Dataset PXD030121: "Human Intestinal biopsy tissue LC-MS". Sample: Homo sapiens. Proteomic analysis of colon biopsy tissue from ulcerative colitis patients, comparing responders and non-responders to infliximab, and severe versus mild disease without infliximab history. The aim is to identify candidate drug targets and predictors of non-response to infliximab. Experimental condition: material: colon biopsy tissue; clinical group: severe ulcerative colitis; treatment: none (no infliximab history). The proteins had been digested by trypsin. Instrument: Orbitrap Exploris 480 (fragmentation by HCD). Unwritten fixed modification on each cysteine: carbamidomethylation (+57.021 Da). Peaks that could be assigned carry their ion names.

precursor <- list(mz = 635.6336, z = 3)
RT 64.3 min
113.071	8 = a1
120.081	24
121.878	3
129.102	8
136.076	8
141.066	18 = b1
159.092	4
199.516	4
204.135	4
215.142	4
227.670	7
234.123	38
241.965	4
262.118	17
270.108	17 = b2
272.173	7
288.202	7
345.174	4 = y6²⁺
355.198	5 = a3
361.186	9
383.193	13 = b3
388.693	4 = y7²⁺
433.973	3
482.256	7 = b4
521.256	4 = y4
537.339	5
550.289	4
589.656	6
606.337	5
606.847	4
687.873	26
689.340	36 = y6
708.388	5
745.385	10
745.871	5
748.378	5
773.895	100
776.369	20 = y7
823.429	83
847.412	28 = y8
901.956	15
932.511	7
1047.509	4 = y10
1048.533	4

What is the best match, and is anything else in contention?
(carb)-PEIVDTCSLASPASVCR
Confidence: fairly confident, 85%
Runners-up: none

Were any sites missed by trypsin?
Zero.

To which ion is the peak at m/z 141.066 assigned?
Ion b1 is the peak at m/z 141.066: the first residue (P), charge 1+.

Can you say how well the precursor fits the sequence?
We calculate m/z 635.6329, so the error is +1.1 ppm.